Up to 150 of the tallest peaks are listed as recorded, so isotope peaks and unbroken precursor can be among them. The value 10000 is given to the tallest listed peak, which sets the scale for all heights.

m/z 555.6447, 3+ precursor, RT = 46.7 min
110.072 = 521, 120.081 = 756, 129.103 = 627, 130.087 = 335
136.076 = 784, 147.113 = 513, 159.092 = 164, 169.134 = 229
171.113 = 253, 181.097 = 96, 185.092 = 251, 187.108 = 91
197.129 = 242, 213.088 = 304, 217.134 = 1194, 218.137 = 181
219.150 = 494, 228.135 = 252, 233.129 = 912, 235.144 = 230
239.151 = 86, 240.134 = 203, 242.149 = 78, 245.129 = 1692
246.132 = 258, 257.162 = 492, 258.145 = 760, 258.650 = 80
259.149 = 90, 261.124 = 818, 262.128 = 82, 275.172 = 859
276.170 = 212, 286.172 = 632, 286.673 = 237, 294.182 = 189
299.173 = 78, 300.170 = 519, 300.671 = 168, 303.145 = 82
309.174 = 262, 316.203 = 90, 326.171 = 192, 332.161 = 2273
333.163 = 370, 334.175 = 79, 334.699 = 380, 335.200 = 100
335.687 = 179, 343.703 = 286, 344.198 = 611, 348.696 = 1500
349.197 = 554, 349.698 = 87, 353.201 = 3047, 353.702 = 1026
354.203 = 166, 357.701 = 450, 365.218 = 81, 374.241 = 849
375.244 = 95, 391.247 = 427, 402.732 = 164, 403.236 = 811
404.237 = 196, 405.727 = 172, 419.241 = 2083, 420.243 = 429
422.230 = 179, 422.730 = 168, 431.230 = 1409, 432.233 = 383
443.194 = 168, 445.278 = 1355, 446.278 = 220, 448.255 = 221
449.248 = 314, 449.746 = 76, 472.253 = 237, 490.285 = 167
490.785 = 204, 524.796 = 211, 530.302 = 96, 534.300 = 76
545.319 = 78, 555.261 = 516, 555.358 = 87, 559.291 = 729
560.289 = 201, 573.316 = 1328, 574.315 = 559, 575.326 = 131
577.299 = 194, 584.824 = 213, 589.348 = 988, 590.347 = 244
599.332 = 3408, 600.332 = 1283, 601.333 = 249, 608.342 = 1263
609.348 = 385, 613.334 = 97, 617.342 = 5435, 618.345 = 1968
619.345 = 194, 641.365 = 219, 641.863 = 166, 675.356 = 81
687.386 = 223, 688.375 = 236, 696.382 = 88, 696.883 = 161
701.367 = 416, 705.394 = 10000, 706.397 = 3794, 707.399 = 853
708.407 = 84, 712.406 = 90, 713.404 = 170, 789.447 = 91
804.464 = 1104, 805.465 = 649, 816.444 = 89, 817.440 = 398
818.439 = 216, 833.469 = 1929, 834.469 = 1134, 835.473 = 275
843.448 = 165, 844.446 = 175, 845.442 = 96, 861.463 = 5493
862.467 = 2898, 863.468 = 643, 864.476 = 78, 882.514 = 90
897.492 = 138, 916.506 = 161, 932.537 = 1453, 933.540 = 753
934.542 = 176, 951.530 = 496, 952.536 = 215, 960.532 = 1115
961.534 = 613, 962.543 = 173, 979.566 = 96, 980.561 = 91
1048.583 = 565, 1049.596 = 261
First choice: RYVPTPFVPYAVQK
Certainty: very strong
Error: +2.2 ppm; Matched intensity: 85%; Cleavages seen: 11 of 13; Protein's organism: Homo sapiens
Ion assignments: 147.113 y1 | 275.172 y2 | 374.241 y3 | 445.278 y4 | 608.342 y5 | 705.394 y6 | 353.201 y6^2 | 804.464 y7 | 402.732 y7^2 | 951.530 y8 | 1048.583 y9 | 524.796 y9^2 | 419.241 b3 | 258.650 b4^2 | 617.342 b5 | 309.174 b5^2 | 357.701 b6^2 | 861.463 b7 | 960.532 b8 | 129.103 y1-H2O | 130.087 y1-NH3 | 257.162 y2-H2O | 258.145 y2-NH3 | 303.145 b2-NH3 | 599.332 b5-H2O | 300.170 b5-H2O^2 | 696.382 b6-H2O | 348.696 b6-H2O^2 | 843.448 b7-H2O | 422.230 b7-H2O^2 | 472.253 b8-NH3^2 | 391.247 a3 | 589.348 a5 | 833.469 a7 | 932.537 a8 | 169.134 internal VP-CO | 171.113 internal AV | 197.129 internal VP | 217.134 internal PF-CO | 228.135 internal VQ | 233.129 internal PY-CO | 245.129 internal PF | 261.124 internal PY | 299.173 internal AVQ | 332.161 internal PYA | 334.175 internal YAV | 344.198 internal PFV | 431.230 internal VPYA | 559.291 internal PYAVQ | 675.356 internal PFVPYA | 120.081 immonium F | 136.076 immonium Y | 218.137 internal PF-CO+i | 246.132 internal PF+i | 259.149 y2-NH3+i | 262.128 internal PY+i | 300.671 b5-H2O^2+i | 333.163 internal PYA+i | 349.197 b6-H2O^2+i | 349.698 b6-H2O^2+2i | 353.702 y6^2+i | 354.203 y6^2+2i | 375.244 y3+i | 420.243 b3+i | 422.730 b7-H2O^2+i | 432.233 internal VPYA+i | 446.278 y4+i | 590.347 a5+i | 600.332 b5-H2O+i | 601.333 b5-H2O+2i | 609.348 y5+i | 618.345 b5+i | 619.345 b5+2i | 706.397 y6+i | 707.399 y6+2i | 708.407 y6+3i | 805.465 y7+i | 834.469 a7+i | 835.473 a7+2i | 844.446 b7-H2O+i | 845.442 b7-H2O+2i | 862.467 b7+i | 863.468 b7+2i | 864.476 b7+3i | 933.540 a8+i | 934.542 a8+2i | 952.536 y8+i | 961.534 b8+i | 962.543 b8+2i

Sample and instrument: The analysed material came from Homo sapiens. MS2 fragmentation method: HCD.